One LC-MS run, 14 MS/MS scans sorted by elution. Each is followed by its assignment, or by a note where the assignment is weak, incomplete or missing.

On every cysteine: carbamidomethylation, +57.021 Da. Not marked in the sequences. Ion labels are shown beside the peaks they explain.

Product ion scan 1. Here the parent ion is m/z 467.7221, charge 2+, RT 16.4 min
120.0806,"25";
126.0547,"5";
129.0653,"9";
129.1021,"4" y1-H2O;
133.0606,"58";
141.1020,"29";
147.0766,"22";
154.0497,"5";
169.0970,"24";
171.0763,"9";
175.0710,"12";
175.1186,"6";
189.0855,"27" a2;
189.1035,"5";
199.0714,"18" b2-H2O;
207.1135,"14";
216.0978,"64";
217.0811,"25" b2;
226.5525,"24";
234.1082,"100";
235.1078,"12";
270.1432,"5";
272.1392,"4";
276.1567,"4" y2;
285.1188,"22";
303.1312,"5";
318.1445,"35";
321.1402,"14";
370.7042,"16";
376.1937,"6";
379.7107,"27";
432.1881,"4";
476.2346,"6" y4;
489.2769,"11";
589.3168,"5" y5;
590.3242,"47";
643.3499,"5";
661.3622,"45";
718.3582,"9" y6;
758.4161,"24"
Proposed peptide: SEELAEEK
ID confidence: 0.70
Next best: other (0.30)

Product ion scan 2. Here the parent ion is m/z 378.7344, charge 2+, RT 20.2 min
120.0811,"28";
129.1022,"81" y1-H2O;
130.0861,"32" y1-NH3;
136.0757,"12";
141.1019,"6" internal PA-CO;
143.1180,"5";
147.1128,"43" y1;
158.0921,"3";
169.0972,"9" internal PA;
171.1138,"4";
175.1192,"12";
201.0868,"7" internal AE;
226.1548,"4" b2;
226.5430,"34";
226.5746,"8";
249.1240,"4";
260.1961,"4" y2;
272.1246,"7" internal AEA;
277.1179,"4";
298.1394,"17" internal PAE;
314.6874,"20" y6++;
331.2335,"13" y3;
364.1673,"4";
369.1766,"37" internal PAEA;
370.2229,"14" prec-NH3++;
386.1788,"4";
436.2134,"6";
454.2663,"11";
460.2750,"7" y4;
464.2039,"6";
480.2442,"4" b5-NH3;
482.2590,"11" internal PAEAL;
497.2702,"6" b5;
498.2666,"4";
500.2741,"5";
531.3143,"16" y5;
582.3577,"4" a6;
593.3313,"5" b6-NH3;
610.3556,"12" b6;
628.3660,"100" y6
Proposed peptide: KPAEALK
ID confidence: 0.99
Next best: none close
Theoretical neutral mass: 755.4541 Da
Bonds covered: 6 of 6
Order not shown by the fragments: none

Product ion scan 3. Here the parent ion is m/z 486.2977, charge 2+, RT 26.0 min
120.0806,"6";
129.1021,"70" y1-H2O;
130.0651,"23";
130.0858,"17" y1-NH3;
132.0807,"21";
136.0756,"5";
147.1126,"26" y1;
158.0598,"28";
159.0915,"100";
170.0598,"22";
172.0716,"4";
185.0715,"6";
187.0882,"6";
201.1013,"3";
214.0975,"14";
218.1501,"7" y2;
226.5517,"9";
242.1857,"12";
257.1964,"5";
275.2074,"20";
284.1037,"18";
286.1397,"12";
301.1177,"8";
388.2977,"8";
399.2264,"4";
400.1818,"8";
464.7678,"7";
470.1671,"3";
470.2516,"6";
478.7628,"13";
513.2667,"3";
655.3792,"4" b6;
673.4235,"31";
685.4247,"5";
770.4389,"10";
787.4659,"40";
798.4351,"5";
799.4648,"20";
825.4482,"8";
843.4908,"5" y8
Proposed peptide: KDNILAVAK
ID confidence: 0.85
Next best: other (0.15)
Theoretical neutral mass: 970.5811 Da
Bonds covered: 4 of 8
Order not shown by the fragments: D2-A6

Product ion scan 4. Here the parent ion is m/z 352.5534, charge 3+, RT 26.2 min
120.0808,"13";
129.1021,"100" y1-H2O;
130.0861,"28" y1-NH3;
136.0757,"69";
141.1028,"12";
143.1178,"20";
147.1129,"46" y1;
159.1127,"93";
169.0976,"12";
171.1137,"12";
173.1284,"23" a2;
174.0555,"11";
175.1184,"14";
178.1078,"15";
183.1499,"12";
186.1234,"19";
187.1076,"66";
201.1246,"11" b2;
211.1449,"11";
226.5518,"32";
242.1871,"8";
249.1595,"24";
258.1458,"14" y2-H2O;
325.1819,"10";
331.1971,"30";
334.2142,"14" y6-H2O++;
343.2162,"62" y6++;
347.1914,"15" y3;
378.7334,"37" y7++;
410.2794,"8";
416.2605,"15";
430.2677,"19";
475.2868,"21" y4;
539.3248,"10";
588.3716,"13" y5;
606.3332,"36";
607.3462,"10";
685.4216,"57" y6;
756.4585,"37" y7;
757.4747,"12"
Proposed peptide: LSVAPIKAEK
ID confidence: 0.99
Next best: none close
Theoretical neutral mass: 1054.6386 Da
Bonds covered: 7 of 9
Order not shown by the fragments: L1-S2, A8-E9

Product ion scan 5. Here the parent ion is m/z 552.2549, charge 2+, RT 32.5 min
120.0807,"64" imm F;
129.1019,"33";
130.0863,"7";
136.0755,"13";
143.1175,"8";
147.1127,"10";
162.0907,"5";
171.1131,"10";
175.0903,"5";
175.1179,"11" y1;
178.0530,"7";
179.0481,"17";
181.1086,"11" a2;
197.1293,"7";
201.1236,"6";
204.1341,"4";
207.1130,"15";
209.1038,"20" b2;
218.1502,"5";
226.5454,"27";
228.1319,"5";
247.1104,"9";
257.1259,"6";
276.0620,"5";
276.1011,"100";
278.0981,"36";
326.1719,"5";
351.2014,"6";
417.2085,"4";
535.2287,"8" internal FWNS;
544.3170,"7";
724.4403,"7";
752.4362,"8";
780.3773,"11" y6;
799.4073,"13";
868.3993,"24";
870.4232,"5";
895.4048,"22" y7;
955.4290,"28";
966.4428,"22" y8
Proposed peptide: HADFWNSAR
ID confidence: 0.99
Next best: none close
Theoretical neutral mass: 1102.4944 Da
Bonds covered: 4 of 8
Order not shown by the fragments: F4-A8

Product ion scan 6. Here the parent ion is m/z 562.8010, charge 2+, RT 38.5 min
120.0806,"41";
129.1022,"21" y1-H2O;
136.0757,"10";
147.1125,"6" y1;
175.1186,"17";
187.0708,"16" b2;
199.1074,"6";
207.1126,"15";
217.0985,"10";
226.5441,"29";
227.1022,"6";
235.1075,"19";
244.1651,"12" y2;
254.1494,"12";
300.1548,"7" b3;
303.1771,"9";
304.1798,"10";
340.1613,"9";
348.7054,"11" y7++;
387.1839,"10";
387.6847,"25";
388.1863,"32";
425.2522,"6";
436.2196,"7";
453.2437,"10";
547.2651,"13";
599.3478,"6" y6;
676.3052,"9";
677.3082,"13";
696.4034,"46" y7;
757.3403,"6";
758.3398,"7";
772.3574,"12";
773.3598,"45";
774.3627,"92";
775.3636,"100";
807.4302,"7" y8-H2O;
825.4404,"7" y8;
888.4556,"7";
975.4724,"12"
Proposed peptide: EGIEPGGQLPK
ID confidence: 0.99
Next best: none close
Theoretical neutral mass: 1123.5873 Da
Bonds covered: 6 of 10
Order not shown by the fragments: E1-G2, G6-L9

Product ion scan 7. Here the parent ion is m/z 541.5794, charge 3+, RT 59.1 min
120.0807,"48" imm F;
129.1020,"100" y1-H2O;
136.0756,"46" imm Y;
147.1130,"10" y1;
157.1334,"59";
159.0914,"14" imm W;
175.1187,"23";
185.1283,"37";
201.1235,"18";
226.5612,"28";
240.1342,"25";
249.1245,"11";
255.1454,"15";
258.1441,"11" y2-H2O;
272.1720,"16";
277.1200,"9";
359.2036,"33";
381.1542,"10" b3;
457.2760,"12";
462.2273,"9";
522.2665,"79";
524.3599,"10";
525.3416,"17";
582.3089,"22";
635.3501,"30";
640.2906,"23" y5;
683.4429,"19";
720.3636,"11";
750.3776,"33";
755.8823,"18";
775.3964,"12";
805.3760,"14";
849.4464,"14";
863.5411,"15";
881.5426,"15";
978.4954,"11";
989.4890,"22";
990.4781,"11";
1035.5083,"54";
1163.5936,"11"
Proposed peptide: DQHFATPWSNYEK
ID confidence: 0.65
Next best: other (0.35)

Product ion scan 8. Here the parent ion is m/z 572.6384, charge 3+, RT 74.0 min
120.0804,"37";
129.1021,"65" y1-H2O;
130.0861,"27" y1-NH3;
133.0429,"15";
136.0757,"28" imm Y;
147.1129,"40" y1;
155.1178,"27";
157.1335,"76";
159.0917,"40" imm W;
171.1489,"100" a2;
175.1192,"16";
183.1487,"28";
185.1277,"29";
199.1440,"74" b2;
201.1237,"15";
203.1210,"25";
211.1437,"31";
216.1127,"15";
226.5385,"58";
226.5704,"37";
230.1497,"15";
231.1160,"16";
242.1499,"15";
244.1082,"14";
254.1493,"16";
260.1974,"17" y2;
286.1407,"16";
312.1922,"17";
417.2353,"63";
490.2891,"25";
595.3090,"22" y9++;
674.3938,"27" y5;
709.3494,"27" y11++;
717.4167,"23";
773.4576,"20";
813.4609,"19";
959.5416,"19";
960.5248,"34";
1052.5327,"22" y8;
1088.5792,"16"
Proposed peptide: VVVPMHYNTWDIIK selected as M+1
ID confidence: 0.99
Next best: none close
Theoretical neutral mass: 1713.8912 Da
Bonds covered: 7 of 13
Order not shown by the fragments: P4-M5, Y7-T9, W10-I12

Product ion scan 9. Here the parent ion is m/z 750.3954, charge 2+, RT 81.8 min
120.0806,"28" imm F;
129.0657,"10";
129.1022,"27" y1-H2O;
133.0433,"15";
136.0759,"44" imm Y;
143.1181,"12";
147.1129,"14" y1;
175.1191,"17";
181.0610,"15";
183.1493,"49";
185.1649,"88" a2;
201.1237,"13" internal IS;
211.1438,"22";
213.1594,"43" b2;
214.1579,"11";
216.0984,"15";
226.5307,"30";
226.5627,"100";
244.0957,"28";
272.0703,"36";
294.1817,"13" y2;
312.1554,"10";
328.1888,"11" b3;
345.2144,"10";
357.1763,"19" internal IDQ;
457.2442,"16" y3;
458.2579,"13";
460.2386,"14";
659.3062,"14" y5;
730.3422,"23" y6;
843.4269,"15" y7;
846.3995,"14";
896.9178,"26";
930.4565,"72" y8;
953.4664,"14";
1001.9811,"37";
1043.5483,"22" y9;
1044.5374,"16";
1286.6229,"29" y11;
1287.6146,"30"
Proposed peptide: VIDQISLASDYFK selected as M+1
ID confidence: 0.99
Next best: none close
Theoretical neutral mass: 1497.7715 Da
Bonds covered: 10 of 12
Order not shown by the fragments: V1-I2, S9-D10

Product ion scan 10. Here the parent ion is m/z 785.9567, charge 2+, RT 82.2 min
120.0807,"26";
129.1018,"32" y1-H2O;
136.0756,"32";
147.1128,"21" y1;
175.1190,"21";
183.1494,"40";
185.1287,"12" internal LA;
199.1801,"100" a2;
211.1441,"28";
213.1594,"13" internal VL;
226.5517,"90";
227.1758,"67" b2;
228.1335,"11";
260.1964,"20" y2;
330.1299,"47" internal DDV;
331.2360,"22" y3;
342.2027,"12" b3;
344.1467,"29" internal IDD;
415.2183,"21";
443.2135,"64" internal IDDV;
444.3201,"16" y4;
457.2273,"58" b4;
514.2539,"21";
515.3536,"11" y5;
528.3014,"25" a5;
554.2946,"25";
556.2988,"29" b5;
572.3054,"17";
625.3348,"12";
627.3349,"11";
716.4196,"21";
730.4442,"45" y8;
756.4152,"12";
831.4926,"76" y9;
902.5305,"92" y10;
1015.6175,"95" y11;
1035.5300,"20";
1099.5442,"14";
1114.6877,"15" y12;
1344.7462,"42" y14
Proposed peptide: IIDDVLATGGTALALK
ID confidence: 0.99
Next best: none close
Theoretical neutral mass: 1569.8978 Da
Bonds covered: 12 of 15
Order not shown by the fragments: G9-T11

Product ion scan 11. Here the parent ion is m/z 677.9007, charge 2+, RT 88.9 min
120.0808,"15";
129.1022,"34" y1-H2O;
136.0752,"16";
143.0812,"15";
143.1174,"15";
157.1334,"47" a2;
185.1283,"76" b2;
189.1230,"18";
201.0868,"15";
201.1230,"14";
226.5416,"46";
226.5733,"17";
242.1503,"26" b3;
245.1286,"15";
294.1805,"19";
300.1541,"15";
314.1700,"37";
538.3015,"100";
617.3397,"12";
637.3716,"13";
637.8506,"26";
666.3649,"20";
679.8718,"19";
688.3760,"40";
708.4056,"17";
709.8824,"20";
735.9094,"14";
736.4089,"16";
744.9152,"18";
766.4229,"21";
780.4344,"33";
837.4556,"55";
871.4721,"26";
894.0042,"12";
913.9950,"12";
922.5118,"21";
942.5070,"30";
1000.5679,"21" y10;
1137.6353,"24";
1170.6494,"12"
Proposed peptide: ALGIAEGAIAEVLK
ID confidence: 0.45
Next best: other (0.55)

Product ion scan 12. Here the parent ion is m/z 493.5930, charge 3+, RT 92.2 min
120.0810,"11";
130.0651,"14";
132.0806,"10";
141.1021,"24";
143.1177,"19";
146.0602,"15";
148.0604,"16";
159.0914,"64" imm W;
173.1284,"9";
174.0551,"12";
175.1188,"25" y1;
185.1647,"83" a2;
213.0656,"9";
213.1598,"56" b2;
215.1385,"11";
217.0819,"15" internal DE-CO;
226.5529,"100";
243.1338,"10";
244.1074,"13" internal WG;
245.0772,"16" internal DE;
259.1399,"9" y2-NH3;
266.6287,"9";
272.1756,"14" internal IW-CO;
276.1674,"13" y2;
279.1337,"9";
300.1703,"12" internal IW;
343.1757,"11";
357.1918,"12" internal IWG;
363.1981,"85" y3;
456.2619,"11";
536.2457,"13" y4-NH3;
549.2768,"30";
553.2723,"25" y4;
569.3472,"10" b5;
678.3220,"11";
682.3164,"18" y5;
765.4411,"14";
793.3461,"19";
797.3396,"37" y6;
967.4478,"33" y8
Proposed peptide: VIIWGIDEW[+3.9949]STR
ID confidence: 0.90
Next best: none close
Theoretical neutral mass: 1477.7565 Da
Bonds covered: 9 of 11
Order not shown by the fragments: V1-I2, I3-W4

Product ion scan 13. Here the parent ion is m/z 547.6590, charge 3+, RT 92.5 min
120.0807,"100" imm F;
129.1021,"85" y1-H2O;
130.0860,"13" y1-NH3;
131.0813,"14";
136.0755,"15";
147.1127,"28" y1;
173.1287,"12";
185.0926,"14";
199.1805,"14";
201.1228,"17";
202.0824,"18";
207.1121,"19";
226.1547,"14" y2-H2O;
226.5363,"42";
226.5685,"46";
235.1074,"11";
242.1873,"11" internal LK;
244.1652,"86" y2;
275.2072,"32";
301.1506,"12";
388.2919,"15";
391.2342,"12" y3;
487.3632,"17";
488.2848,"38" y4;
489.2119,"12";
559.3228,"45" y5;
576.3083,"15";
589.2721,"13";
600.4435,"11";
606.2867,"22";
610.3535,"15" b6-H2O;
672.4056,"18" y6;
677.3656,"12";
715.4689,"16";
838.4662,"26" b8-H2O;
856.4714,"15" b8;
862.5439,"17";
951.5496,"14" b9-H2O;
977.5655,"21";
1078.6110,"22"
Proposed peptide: ETGLKVIDLLAPFPK
ID confidence: 0.99
Next best: none close
Theoretical neutral mass: 1639.9549 Da
Bonds covered: 7 of 14
Order not shown by the fragments: E1-D8

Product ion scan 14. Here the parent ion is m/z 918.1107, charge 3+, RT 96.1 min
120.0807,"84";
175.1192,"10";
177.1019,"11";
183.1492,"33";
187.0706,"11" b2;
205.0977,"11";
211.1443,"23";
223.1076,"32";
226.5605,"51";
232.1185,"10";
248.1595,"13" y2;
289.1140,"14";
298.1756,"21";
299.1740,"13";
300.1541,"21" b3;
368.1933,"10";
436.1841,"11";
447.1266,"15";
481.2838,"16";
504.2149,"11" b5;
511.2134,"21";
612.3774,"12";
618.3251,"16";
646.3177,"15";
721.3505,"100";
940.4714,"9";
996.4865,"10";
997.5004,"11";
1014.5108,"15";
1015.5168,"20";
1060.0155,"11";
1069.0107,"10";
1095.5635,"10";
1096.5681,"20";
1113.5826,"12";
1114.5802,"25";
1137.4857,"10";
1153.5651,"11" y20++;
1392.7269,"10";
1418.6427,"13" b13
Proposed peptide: DAIM[+15.9949]GIQEELNTSNNEMKDLLETK
ID confidence: 0.65
Next best: other (0.35)

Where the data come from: Material from Fervidobacterium pennivorans DSM 9078 was analysed. Experimental condition: strain: DSM 9078; genome: CP003260. Digestion of the proteins employed trypsin. Acquisition was done on Orbitrap Exploris 480.